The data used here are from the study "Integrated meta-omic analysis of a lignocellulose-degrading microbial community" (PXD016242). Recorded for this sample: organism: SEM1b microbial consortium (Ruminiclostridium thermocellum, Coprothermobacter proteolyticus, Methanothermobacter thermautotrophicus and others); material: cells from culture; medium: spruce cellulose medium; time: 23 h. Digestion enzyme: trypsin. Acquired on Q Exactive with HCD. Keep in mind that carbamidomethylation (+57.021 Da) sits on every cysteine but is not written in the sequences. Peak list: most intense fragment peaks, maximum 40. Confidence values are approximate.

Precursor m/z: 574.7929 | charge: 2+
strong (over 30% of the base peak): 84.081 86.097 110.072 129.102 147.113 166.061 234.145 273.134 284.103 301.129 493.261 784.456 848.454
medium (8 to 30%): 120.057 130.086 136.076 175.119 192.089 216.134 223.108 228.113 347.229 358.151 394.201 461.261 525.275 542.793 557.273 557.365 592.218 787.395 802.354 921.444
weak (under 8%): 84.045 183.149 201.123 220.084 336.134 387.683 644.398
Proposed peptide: YHGM[+15.9949]SPILSK
Conf.: 99%
Chemical formula: C51H81N13O15S
Monoisotopic mass: 1147.5696 Da
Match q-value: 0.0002
Organism: Thermoclostridium stercorarium
Order not shown by the fragments: P6-I7
Fragment annotation: 147.11 (y1 +K) | 234.15 (y2 +S) | 347.23 (y3 +L) | 557.37 (y5 +PI) | 644.40 (y6 +S) | 848.45 (y8 +GM[+15.9949]) | 493.26 (y9^2 +H) | 301.13 (b2 +YH) | 358.15 (b3 +G) | 592.22 (b5 +M[+15.9949]S) | 802.35 (b7 +PI) | 129.10 (y1-H2O) | 130.09 (y1-NH3) | 216.13 (y2-H2O) | 784.46 (y8-CH4SO) | 461.26 (y9-CH4SO^2) | 336.13 (b6-H2O^2) | 273.13 (a2) | 542.79 (precursor-CH4SO^2) | 201.12 (internal LS) | 84.08 (imm. K-NH3) | 86.10 (imm. L/I) | 110.07 (imm. H) | 136.08 (imm. Y)